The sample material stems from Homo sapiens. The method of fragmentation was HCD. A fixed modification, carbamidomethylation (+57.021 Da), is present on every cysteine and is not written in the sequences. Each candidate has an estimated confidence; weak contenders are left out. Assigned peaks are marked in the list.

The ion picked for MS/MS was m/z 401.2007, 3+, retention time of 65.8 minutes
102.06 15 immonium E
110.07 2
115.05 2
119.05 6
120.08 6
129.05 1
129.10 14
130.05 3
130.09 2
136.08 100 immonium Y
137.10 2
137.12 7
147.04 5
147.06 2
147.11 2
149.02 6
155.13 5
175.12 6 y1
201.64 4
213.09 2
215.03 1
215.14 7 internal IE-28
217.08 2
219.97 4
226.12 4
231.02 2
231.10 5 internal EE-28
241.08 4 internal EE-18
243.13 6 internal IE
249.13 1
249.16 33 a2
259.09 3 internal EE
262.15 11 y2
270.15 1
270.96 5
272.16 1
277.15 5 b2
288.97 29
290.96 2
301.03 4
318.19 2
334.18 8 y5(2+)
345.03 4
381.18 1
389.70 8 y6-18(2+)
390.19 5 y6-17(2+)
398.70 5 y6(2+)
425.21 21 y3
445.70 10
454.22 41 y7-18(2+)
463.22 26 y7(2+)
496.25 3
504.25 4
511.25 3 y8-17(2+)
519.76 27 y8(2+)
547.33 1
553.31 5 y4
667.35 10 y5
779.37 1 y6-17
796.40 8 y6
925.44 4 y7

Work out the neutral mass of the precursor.
1200.580 Da = 3 × (m/z − 1.00728).

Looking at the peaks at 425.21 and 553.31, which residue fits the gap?
The peaks are 128.10 apart, matching lysine (K) with residue mass 128.09.

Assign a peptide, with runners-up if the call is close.
YIEENKYSR, firm, 99%